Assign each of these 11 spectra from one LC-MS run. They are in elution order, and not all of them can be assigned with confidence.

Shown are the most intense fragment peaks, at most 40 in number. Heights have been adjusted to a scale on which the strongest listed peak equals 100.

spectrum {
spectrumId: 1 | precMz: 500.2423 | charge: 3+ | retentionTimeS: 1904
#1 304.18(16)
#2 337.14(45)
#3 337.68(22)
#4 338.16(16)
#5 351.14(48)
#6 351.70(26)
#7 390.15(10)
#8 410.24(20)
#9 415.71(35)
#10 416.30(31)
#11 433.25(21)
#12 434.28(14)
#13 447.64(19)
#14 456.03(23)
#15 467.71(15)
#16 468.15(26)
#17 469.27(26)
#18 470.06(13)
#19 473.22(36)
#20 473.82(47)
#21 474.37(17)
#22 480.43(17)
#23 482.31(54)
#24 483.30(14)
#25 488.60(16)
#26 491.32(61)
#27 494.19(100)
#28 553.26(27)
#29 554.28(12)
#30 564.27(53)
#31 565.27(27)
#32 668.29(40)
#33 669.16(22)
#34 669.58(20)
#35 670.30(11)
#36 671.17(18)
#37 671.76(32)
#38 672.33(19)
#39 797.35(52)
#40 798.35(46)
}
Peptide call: (tmtpro)-QMHEDYQSR via the M+1 peak - 0.99
Chemical formula: C56[13C]7H97N17[15N]2O21S
Theoretical neutral mass: 1496.7003 Da
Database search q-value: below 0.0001
From protein: HTH cro/C1-type domain-containing protein (KY5_5553c, A0A291QFU2)
Organism: Streptomyces formicae
Ions assigned:
y3+	390.15
y4+	553.26
y5+	668.29
y6+	797.35
y7++	468.15
b1+	433.25
b2+	564.27
b3++	351.14
b4++	415.71
b5++	473.22
prec-H2O+++	494.19
y4+ 13C	554.28
y5+ 13C	669.16

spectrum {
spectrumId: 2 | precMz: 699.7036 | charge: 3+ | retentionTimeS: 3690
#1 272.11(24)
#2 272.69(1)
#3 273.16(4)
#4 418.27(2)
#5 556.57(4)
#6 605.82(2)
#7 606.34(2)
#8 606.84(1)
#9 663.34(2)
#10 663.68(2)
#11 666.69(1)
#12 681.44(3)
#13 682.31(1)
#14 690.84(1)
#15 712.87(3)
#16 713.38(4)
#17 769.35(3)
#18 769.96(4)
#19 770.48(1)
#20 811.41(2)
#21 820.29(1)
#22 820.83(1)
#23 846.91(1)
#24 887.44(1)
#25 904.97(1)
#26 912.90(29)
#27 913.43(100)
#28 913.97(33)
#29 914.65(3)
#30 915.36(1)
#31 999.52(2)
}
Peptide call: (tmtpro)-LPEDQSHVDVLTADPR via the M+1 peak - 0.99
Chemical formula: C84[13C]7H147N23[15N]2O31
Theoretical neutral mass: 2095.0870 Da
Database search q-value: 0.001
From protein: MoxR-like ATPase (KY5_6770c, A0A291QJP4)
Organism: Streptomyces formicae
Ions assigned:
y2+	272.11
b7++	556.57
b10++	712.87
b11++	769.35
b14++	913.43

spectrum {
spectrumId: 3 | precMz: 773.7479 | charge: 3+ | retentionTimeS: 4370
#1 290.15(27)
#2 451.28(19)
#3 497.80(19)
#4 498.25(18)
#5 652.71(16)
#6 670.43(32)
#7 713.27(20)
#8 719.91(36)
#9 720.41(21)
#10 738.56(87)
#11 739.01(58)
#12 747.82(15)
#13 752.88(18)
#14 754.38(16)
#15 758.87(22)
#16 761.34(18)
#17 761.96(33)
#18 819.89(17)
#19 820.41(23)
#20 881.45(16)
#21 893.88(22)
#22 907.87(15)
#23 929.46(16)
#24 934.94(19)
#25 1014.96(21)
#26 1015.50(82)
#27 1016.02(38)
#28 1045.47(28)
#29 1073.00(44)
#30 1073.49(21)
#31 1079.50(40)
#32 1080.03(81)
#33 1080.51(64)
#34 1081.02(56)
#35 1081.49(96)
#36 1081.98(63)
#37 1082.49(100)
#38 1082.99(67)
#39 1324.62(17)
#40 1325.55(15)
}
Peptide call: (tmtpro)-AEGK(tmtpro)PEFTAVFAGDDR via the M+1 peak - 0.45
Ions assigned:
y2+	290.15
y12+	1324.62
y14++	907.87
b4++	497.80
b10++	820.41
b11++	893.88
b12++	929.46
b14++	1015.50
b15++	1073.00
y7-H2O+ or b9-H2O++	761.34
y12+ 13C	1325.55

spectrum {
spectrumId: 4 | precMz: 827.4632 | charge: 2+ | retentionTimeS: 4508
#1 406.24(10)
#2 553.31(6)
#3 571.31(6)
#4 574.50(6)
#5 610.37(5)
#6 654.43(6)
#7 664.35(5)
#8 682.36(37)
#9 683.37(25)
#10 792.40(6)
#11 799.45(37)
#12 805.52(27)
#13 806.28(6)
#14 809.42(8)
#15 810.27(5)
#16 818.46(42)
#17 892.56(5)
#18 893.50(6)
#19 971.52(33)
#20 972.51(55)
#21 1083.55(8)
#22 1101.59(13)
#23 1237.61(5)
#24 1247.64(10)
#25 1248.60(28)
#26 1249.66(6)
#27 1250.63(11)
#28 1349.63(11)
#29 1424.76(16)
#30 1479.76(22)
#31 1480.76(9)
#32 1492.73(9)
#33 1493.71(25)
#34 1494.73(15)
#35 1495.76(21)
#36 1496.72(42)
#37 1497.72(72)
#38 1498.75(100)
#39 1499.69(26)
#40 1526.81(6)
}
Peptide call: (tmtpro)-TFEPLTATAIER via the M+1 peak - 0.70
Ions assigned:
y9+	971.52
y11+	1247.64
b1+	406.24
b2+	553.31
b3+	682.36
b5+	892.56
b10+	1349.63
y5-H2O+	571.31
y10-NH3+	1083.55
b3-H2O+	664.35
a3+	654.43

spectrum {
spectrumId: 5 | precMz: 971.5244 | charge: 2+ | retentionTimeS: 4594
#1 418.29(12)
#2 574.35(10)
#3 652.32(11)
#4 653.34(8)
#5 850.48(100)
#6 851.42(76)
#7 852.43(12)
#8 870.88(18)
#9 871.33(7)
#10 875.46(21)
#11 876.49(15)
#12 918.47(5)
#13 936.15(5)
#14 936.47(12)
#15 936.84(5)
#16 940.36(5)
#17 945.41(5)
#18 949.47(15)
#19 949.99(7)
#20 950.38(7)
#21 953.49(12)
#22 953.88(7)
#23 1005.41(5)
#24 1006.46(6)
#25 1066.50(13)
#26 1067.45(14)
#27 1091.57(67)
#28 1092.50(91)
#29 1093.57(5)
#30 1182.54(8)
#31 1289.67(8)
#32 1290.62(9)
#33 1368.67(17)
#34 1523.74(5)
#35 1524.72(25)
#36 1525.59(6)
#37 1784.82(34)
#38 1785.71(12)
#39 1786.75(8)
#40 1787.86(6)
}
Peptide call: (tmtpro)-IGVWDTDPTPPSPVR via the M+1 peak - 0.80
Ions assigned:
y6+	652.32
y8+	850.48
y10+	1066.50
y14+	1523.74
b1+	418.29
b3+	574.35
b5+	875.46
b7+	1091.57
b9+	1289.67
b10-H2O+	1368.67
b5+ 13C	876.49

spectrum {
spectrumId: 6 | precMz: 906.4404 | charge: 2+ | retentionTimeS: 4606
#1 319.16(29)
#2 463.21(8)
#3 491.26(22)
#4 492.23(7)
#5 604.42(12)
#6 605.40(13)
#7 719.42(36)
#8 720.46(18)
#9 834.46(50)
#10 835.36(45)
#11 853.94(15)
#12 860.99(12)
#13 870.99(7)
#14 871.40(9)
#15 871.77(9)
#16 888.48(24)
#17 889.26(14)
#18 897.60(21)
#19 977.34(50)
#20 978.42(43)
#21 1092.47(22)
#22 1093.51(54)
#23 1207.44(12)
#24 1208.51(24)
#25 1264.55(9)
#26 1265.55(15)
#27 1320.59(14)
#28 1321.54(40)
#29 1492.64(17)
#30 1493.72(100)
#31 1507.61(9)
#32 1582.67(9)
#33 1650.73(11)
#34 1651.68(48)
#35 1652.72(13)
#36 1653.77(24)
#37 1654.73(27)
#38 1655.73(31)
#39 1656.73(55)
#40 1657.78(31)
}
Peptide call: (tmtpro)-WLDDAC(cam)AQLDGSR via the M+1 peak - 0.99
Chemical formula: C70[13C]7H120N20[15N]2O26S
Theoretical neutral mass: 1809.8640 Da
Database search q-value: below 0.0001
From protein: Sulfotransferase (KY5_0676, A0A291Q2K0)
Organism: Streptomyces formicae
Ions assigned:
y3+	319.16
y9+	977.34
y10+	1092.47
y11+	1207.44
y12+	1320.59
b1+	491.26
b3+	719.42
b4+	834.46
b8+	1264.55
b10+	1492.64
a1+	463.21
b2+ or y11++	604.42
y8-H2O+ or b5-NH3+	888.48
b1+ 13C	492.23
b3+ 13C	720.46

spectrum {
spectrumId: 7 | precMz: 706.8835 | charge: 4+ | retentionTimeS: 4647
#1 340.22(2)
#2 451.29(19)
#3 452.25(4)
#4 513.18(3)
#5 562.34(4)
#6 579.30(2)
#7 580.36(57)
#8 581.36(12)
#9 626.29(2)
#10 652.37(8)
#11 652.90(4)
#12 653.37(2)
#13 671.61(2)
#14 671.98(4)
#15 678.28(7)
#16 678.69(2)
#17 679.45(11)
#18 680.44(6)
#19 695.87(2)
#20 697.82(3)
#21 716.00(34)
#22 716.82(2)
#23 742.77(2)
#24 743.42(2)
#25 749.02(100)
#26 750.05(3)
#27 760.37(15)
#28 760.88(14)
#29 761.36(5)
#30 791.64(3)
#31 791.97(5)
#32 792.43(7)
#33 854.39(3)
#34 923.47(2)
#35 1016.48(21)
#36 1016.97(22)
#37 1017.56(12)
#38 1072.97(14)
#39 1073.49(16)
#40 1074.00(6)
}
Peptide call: (tmtpro)-IRDC(cam)LLEVSEPNDGELVEK(tmtpro) via the M+1 peak - 0.90
Chemical formula: C109[13C]14H205N27[15N]4O41S
Theoretical neutral mass: 2822.4981 Da
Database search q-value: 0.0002
From protein: KanY protein (KY5_6795, A0A291QK33)
Organism: Streptomyces formicae
Ions assigned:
y1+	451.29
y2+	580.36
y3+	679.45
y3++	340.22
y4+	792.43
b8++	652.37
b9++	695.87
b10++	760.37
b13++	923.47
b15++	1016.97
b16++	1073.49
y2-H2O+	562.34
y1+ 13C	452.25
y2+ 13C	581.36
y3+ 13C	680.44

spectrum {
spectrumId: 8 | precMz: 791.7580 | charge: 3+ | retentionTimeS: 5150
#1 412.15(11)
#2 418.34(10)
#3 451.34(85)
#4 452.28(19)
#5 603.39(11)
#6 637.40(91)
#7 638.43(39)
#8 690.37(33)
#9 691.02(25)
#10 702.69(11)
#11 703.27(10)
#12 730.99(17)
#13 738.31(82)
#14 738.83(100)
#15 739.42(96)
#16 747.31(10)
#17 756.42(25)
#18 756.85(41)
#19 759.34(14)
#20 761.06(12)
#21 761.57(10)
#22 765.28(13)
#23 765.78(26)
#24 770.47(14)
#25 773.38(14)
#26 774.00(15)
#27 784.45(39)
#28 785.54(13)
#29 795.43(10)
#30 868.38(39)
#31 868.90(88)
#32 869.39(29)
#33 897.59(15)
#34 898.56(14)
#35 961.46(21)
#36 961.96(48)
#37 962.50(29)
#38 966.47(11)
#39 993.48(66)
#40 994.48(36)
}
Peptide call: (tmtpro)-LGADM(ox)NAPEGQALFWK(tmtpro) via the M+1 peak - 0.90
Chemical formula: C95[13C]14H168N22[15N]4O30S
Theoretical neutral mass: 2371.2491 Da
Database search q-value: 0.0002
From protein: Putative lipoprotein (KY5_3299c, A0A291Q9Z6)
Organism: Streptomyces formicae
Ions assigned:
y1+	451.34
y2+	637.40
y3+	784.45
y4+	897.59
y9++	690.37
b1+	418.34
b7+	993.48
b12++	738.83
b14++	868.90
b15++	961.96
y1+ 13C	452.28
y2+ 13C	638.43
y3+ 13C	785.54
b7+ 13C	994.48

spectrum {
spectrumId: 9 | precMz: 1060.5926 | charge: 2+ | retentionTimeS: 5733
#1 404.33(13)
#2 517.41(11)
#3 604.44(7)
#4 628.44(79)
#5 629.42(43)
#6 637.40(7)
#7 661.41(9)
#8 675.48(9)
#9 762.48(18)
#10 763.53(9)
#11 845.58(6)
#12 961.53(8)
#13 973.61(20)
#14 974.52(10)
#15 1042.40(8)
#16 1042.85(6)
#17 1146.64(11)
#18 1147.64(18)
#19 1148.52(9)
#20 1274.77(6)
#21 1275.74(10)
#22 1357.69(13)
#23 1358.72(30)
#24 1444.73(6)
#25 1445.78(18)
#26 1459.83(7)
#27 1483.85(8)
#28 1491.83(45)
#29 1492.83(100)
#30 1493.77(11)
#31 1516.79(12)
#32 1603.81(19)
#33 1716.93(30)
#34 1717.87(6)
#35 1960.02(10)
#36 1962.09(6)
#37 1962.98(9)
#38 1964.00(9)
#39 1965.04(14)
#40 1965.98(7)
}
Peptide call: (tmtpro)-VLSASPLGEFADPVGLSR via the M+1 peak - 0.90
Chemical formula: C89[13C]7H156N22[15N]2O29
Theoretical neutral mass: 2118.1646 Da
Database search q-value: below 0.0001
From protein: HTH tetR-type domain-containing protein (KY5_5530, A0A291QG61)
Organism: Streptomyces formicae
Ions assigned:
y6+	628.44
y9+	961.53
y11+	1147.64
y13+	1357.69
y14+	1444.73
b1+	404.33
b2+	517.41
b3+	604.44
b4+	675.48
b5+	762.48
b12+	1491.83
b11-H2O+	1358.72
y6+ 13C	629.42
b5+ 13C	763.53
y11+ 13C	1148.52

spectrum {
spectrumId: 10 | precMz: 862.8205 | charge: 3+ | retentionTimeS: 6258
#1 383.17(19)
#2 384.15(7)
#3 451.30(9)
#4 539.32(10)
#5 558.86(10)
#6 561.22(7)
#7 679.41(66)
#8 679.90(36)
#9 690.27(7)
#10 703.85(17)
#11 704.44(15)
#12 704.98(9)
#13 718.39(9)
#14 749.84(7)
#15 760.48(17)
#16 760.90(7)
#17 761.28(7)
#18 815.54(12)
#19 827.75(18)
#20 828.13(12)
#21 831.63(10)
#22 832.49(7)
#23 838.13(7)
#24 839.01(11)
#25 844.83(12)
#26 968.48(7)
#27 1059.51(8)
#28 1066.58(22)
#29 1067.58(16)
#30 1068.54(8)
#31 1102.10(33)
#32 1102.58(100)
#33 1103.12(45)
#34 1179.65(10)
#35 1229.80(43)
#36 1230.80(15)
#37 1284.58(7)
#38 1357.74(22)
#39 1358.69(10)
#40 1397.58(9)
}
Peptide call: (tmtpro)-GTQLFAAAGWVLPSTELRPPLG via the M+1 peak - 0.90
Chemical formula: C114[13C]7H190N28[15N]2O32
Theoretical neutral mass: 2584.4338 Da
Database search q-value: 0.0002
From protein: Uncharacterized protein (KY5_5511c, A0A291QFP1)
Organism: Streptomyces formicae
Ions assigned:
y4+	383.17
y5+	539.32
y10+	1066.58
y11+	1179.65
b4+	704.44
b9++	561.22
b11++	703.85
b12++	760.48
b18++	1102.58
y10+ 13C	1067.58

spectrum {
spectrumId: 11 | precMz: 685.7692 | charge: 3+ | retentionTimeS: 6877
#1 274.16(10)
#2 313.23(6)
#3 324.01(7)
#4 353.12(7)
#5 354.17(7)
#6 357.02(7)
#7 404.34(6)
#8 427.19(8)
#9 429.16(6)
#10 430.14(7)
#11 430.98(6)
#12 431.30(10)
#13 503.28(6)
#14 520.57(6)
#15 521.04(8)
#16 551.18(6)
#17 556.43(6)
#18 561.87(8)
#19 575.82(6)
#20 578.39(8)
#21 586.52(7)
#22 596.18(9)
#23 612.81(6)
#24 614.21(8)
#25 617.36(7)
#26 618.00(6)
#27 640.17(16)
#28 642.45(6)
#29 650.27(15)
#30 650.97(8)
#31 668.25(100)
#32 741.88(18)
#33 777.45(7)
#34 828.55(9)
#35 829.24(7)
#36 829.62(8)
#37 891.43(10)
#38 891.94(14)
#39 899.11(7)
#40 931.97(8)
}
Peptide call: (tmtpro)-VLVLVPTLDLLAQTVR via the M+1 peak - 0.30
Ions assigned:
y2+	274.16
y4+	503.28
y11++	614.21
b1+	404.34
b5+	828.55
b14++	891.43

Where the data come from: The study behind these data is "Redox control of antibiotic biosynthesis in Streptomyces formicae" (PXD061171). Taxon: Streptomyces formicae. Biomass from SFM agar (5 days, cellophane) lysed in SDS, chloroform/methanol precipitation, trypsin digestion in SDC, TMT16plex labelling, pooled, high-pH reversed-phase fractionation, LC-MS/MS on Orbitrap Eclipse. The sample: material: whole-cell biomass; medium: SFM agar; time: 5 days growth. Digested with trypsin. The mass spectrometer used was Orbitrap Eclipse, with CID as the fragmentation method. Low-resolution MS/MS; allow 0.5 m/z on fragment masses.